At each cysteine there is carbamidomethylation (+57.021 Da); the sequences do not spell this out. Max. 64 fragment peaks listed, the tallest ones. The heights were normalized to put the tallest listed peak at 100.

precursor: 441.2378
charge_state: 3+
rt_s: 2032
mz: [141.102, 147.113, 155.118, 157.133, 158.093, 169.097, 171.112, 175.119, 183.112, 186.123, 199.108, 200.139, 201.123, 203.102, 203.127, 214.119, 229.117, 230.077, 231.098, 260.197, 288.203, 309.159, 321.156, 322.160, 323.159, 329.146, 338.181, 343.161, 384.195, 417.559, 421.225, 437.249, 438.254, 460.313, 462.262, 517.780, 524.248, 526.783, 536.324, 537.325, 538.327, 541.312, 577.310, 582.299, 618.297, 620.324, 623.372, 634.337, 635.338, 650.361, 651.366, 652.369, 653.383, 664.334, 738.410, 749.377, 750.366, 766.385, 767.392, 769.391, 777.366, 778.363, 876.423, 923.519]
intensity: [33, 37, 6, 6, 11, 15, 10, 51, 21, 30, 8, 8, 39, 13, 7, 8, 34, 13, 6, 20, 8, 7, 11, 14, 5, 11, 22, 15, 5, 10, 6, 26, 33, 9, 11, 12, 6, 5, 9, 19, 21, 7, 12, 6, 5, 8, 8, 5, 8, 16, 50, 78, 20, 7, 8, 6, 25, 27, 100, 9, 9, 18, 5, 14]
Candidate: APTEGKDYTVLK [99%]
Theoretical neutral mass: 1320.6925 Da; Error: -0.7 ppm; Backbone bonds with an ion: 9 of 11; From protein: Thiol:disulfide interchange protein (dsbA, Q1LS92); Protein positions: 27-38; Peptide ends: one end was not made by the enzyme; Residues the ladder does not order: G5-K6, T9-V10
Interpreted peaks: 147.113 [y1], 260.197 [y2], 460.313 [y4], 623.372 [y5], 738.410 [y6], 923.519 [y8], 462.262 [y8(2+)], 526.783 [y9(2+)], 577.310 [y10(2+)], 417.559 [y11(3+)], 169.097 [b2], 517.780 [y9-H2O(2+)], 141.102 [a2]

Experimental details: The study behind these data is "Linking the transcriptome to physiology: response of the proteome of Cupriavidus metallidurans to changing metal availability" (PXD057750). Sample origin: Cupriavidus metallidurans CH34. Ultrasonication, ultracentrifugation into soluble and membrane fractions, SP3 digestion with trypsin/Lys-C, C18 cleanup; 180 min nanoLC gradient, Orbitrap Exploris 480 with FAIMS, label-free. Sample conditions: medium: Tris-buffered mineral salt medium with sodium gluconate. Proteins were subjected to digestion with trypsin. Fragment spectra were generated by HCD and measured on Orbitrap Exploris 480.